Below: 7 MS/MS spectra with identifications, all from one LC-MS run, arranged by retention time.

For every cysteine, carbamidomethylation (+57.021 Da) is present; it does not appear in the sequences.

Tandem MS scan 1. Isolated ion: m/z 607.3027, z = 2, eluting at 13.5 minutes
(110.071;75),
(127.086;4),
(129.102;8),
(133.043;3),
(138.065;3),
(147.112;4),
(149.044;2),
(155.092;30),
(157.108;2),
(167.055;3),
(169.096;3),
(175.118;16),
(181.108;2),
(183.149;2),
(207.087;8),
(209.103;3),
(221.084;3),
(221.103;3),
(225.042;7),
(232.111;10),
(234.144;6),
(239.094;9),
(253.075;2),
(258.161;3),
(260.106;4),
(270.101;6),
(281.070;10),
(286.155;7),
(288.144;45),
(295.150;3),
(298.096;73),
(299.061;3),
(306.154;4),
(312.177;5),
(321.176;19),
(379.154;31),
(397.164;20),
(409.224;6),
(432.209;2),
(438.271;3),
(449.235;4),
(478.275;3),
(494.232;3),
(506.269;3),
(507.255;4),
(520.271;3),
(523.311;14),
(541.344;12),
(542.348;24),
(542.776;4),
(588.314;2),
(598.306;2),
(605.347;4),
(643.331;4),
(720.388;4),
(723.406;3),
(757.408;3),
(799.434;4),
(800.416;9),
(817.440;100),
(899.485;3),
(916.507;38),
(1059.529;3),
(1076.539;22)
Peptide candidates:
#1 HCVPISAHHR | firm
Taxon: Homo sapiens
Neutral mass: 1212.591 Da
Assignments:
m/z 175.12: y(1) +R
m/z 312.18: y(2) +H
m/z 449.24: y(3) +H
m/z 520.27: y(4) +A
m/z 720.39: y(6) +IS
m/z 817.44: y(7) +P
m/z 409.22: y(7)++
m/z 916.51: y(8) +V
m/z 1076.54: y(9) +C
m/z 298.10: b(2) +HC
m/z 397.16: b(3) +V
m/z 157.11: y(1)-H2O
m/z 295.15: y(2)-NH3
m/z 432.21: y(3)-NH3
m/z 799.43: y(7)-H2O
m/z 800.42: y(7)-NH3
m/z 899.49: y(8)-NH3
m/z 379.15: b(3)-H2O
m/z 270.10: a(2)
m/z 181.11: internal-AH-CO
m/z 209.10: internal-AH
m/z 232.11: internal-CV-CO
m/z 260.11: internal-CV
m/z 506.27: internal-PISAH
m/z 643.33: internal-PISAHH
m/z 110.07: imm H
m/z 133.04: imm C(cam)

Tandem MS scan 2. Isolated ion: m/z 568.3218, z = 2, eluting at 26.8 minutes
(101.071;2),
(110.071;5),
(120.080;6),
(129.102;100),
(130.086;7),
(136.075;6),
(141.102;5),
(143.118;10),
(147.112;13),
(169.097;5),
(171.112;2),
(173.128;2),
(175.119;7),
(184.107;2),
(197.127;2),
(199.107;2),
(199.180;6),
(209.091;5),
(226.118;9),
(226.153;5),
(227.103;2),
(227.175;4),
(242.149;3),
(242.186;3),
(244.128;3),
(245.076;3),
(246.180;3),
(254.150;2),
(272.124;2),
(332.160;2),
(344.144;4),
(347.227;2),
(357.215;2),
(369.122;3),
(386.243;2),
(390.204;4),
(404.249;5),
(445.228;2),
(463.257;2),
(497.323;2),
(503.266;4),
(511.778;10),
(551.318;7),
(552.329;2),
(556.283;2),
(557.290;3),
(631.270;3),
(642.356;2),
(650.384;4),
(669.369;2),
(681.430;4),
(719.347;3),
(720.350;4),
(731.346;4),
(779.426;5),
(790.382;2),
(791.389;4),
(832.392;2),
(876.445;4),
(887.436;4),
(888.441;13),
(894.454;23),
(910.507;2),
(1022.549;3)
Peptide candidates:
#1 IKDEVFGTVK | firm
Taxon: Homo sapiens
Neutral mass: 1134.629 Da
Assignments:
m/z 147.11: y(1) +K
m/z 246.18: y(2) +V
m/z 347.23: y(3) +T
m/z 404.25: y(4) +G
m/z 551.32: y(5) +F
m/z 650.38: y(6) +V
m/z 779.43: y(7) +E
m/z 894.45: y(8) +D
m/z 1022.55: y(9) +K
m/z 511.78: y(9)++
m/z 242.19: b(2) +IK
m/z 357.22: b(3) +D
m/z 129.10: y(1)-H2O
m/z 130.09: y(1)-NH3
m/z 386.24: y(4)-H2O
m/z 876.45: y(8)-H2O
m/z 503.27: y(9)-NH3++
m/z 344.14: internal-DEV
m/z 120.08: imm F

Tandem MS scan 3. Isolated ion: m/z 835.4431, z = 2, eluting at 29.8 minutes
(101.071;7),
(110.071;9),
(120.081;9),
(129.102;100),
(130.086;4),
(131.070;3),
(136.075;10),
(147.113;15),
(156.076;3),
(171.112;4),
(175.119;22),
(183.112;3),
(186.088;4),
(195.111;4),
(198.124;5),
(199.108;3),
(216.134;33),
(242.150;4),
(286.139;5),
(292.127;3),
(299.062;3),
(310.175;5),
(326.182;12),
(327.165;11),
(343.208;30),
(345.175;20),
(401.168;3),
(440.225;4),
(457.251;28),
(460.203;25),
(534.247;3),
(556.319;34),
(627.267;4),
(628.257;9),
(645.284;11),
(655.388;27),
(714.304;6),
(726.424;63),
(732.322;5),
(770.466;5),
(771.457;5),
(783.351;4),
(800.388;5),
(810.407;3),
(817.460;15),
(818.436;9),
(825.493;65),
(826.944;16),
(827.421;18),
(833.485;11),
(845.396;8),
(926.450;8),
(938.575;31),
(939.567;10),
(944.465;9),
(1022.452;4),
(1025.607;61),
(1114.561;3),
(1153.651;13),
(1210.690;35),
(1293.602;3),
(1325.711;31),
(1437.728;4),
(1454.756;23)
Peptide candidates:
#1 SKEDGQSIVAVVNPAR | firm
Taxon: Homo sapiens
Neutral mass: 1668.872 Da
Assignments:
m/z 175.12: y(1) +R
m/z 343.21: y(3) +PA
m/z 457.25: y(4) +N
m/z 556.32: y(5) +V
m/z 655.39: y(6) +V
m/z 726.42: y(7) +A
m/z 825.49: y(8) +V
m/z 938.58: y(9) +I
m/z 1025.61: y(10) +S
m/z 1210.69: y(12) +GQ
m/z 1325.71: y(13) +D
m/z 1454.76: y(14) +E
m/z 216.13: b(2) +SK
m/z 345.18: b(3) +E
m/z 460.20: b(4) +D
m/z 645.28: b(6) +GQ
m/z 732.32: b(7) +S
m/z 845.40: b(8) +I
m/z 944.47: b(9) +V
m/z 1114.56: b(11) +AV
m/z 326.18: y(3)-NH3
m/z 440.23: y(4)-NH3
m/z 1437.73: y(14)-NH3
m/z 198.12: b(2)-H2O
m/z 199.11: b(2)-NH3
m/z 327.17: b(3)-H2O
m/z 627.27: b(6)-H2O
m/z 628.26: b(6)-NH3
m/z 714.30: b(7)-H2O
m/z 926.45: b(9)-H2O
m/z 171.11: internal-VA
m/z 186.09: internal-GQ
m/z 101.07: imm Q

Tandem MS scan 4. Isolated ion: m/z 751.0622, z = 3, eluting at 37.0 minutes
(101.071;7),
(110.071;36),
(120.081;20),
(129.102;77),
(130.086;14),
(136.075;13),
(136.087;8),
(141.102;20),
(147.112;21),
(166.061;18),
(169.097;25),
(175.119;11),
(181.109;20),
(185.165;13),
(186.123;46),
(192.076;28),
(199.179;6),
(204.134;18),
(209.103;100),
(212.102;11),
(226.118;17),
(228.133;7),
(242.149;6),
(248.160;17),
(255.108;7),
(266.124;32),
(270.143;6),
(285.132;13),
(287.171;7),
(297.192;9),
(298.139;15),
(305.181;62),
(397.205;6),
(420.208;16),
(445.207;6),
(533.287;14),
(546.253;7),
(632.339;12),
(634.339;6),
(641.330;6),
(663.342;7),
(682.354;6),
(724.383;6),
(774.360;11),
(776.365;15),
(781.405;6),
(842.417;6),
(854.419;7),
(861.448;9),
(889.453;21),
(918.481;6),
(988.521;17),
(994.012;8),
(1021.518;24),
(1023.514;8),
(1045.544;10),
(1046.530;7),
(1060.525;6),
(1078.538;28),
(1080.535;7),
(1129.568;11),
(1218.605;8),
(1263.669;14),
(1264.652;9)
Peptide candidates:
#1 AHGPGLEGGLVGKPAEFTIDTKG | firm
Taxon: Homo sapiens
Neutral mass: 2250.165 Da
Assignments:
m/z 204.13: y(2) +KG
m/z 305.18: y(3) +T
m/z 420.21: y(4) +D
m/z 634.34: y(6) +TI
m/z 781.41: y(7) +F
m/z 1078.54: y(10) +PAE
m/z 1263.67: y(12) +GK
m/z 632.34: y(12)++
m/z 209.10: b(2) +AH
m/z 266.12: b(3) +G
m/z 533.29: b(6) +PGL
m/z 776.37: b(9) +EGG
m/z 889.45: b(10) +L
m/z 988.52: b(11) +V
m/z 1045.54: b(12) +G
m/z 186.12: y(2)-H2O
m/z 287.17: y(3)-H2O
m/z 1060.53: y(10)-H2O
m/z 181.11: a(2)
m/z 141.10: internal-PA-CO
m/z 169.10: internal-PA
m/z 212.10: internal-GPG
m/z 228.13: internal-GGL
m/z 297.19: internal-KPA
m/z 298.14: internal-PAE
m/z 397.21: internal-PGLE
m/z 445.21: internal-PAEF
m/z 546.25: internal-PAEFT
m/z 110.07: imm H
m/z 120.08: imm F

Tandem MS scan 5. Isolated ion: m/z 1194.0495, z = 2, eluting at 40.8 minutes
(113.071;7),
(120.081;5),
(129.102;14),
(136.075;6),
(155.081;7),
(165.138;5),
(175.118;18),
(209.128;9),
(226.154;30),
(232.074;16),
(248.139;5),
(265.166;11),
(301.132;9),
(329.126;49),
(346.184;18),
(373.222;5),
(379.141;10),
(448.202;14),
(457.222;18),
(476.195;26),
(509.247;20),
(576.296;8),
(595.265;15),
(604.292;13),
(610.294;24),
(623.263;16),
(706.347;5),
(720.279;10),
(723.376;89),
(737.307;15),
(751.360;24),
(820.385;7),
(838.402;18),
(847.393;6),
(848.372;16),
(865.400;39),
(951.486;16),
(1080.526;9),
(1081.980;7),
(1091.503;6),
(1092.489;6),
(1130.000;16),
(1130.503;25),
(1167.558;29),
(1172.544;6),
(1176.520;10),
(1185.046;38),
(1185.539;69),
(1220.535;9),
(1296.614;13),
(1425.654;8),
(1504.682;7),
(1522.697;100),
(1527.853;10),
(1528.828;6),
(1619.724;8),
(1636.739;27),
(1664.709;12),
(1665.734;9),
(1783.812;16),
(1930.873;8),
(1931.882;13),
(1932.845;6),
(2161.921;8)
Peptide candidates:
#1 [Carbamyl]-KPGMFFNPEESELDLTYGNR | firm
Taxon: Homo sapiens
Neutral mass: 2386.084 Da
Assignments:
m/z 175.12: y(1) +R
m/z 346.18: y(3) +GN
m/z 509.25: y(4) +Y
m/z 610.29: y(5) +T
m/z 723.38: y(6) +L
m/z 838.40: y(7) +D
m/z 951.49: y(8) +L
m/z 1080.53: y(9) +E
m/z 1167.56: y(10) +S
m/z 1296.61: y(11) +E
m/z 1425.65: y(12) +E
m/z 1522.70: y(13) +P
m/z 1636.74: y(14) +N
m/z 1783.81: y(15) +F
m/z 1930.87: y(16) +F
m/z 457.22: b(4)
m/z 604.29: b(5) +F
m/z 751.36: b(6) +F
m/z 865.40: b(7) +N
m/z 1091.50: b(9) +PE
m/z 1220.54: b(10) +E
m/z 1664.71: b(14)
m/z 706.35: y(6)-NH3
m/z 820.39: y(7)-H2O
m/z 1504.68: y(13)-H2O
m/z 1619.72: y(14)-NH3
m/z 847.39: b(7)-H2O
m/z 848.37: b(7)-NH3
m/z 576.30: a(5)
m/z 1185.05: prec-H2O++
m/z 1185.54: prec-NH3++
m/z 155.08: internal-PG
m/z 120.08: imm F
m/z 136.08: imm Y
m/z 1931.88: y(16) iso1

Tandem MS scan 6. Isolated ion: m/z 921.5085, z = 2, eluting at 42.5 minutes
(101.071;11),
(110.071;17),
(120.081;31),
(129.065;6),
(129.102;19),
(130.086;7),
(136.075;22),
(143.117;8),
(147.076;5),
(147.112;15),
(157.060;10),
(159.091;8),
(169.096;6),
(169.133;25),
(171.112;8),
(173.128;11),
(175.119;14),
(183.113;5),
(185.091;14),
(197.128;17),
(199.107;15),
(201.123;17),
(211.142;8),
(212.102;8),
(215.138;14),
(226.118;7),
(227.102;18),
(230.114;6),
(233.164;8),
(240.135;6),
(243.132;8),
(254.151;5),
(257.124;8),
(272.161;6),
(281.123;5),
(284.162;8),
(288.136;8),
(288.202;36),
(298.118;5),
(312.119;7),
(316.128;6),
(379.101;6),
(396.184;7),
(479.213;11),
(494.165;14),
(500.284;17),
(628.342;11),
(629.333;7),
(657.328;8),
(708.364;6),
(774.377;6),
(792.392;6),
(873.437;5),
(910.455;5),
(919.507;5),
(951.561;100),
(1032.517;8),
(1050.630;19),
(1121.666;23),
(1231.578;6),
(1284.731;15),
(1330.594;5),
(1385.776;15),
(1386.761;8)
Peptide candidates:
#1 SLAGQTYAVPLIQPDLR | firm
Neutral mass: 1841.002 Da
Assignments:
m/z 175.12: y(1) +R
m/z 288.20: y(2) +L
m/z 500.28: y(4) +PD
m/z 628.34: y(5) +Q
m/z 951.56: y(8) +PLI
m/z 1050.63: y(9) +V
m/z 1121.67: y(10) +A
m/z 1284.73: y(11) +Y
m/z 1385.78: y(12) +T
m/z 201.12: b(2) +SL
m/z 272.16: b(3) +A
m/z 792.39: b(8)
m/z 183.11: b(2)-H2O
m/z 254.15: b(3)-H2O
m/z 774.38: b(8)-H2O
m/z 873.44: b(9)-H2O
m/z 173.13: a(2)
m/z 129.07: internal-AG
m/z 143.12: internal-AV-CO
m/z 169.13: internal-VP-CO
m/z 171.11: internal-AV
m/z 197.13: internal-VP
m/z 211.14: internal-PL
m/z 212.10: internal-QT-H2O
m/z 226.12: internal-QP
m/z 230.11: internal-QT
m/z 257.12: internal-AGQ
m/z 101.07: imm Q
m/z 136.08: imm Y

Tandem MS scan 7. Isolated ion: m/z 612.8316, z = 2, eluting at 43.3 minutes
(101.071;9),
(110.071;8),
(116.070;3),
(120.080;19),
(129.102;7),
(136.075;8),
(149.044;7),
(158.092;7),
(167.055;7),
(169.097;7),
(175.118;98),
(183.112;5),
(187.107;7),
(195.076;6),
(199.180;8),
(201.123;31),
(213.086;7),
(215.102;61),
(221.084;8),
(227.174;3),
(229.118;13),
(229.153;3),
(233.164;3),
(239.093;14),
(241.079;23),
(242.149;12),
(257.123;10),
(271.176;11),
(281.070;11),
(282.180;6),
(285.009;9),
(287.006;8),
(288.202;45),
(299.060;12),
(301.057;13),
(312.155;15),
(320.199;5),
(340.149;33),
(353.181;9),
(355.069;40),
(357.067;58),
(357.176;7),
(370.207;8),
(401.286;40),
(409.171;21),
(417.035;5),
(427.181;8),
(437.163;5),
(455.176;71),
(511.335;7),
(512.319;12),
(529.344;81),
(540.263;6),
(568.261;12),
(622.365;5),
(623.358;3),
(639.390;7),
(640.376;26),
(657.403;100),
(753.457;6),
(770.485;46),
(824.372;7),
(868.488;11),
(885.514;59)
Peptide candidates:
#1 [Gln->pyro-Glu]-QEVDLQQLIR | firm
Taxon: Homo sapiens
Neutral mass: 1223.649 Da
Assignments:
m/z 175.12: y(1) +R
m/z 288.20: y(2) +I
m/z 401.29: y(3) +L
m/z 529.34: y(4) +Q
m/z 657.40: y(5) +Q
m/z 770.49: y(6) +L
m/z 885.51: y(7) +D
m/z 241.08: b(2) +[Gln->pyro-Glu]-QE
m/z 340.15: b(3) +V
m/z 455.18: b(4) +D
m/z 568.26: b(5) +L
m/z 824.37: b(7) +QQ
m/z 158.09: y(1)-NH3
m/z 271.18: y(2)-NH3
m/z 511.34: y(4)-H2O
m/z 512.32: y(4)-NH3
m/z 640.38: y(5)-NH3
m/z 753.46: y(6)-NH3
m/z 868.49: y(7)-NH3
m/z 437.16: b(4)-H2O
m/z 213.09: a(2)
m/z 312.16: a(3)
m/z 427.18: a(4)
m/z 540.26: a(5)
m/z 187.11: internal-VD-CO
m/z 199.18: internal-LI-CO
m/z 201.12: internal-EV-CO
m/z 215.10: internal-VD
m/z 227.17: internal-LI
m/z 229.12: internal-EV
m/z 242.15: internal-LQ
m/z 257.12: internal-QQ
m/z 357.18: internal-DLQ
m/z 370.21: internal-LQQ
m/z 101.07: imm Q

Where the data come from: Organism(s): Homo sapiens. Fragmentation method: HCD.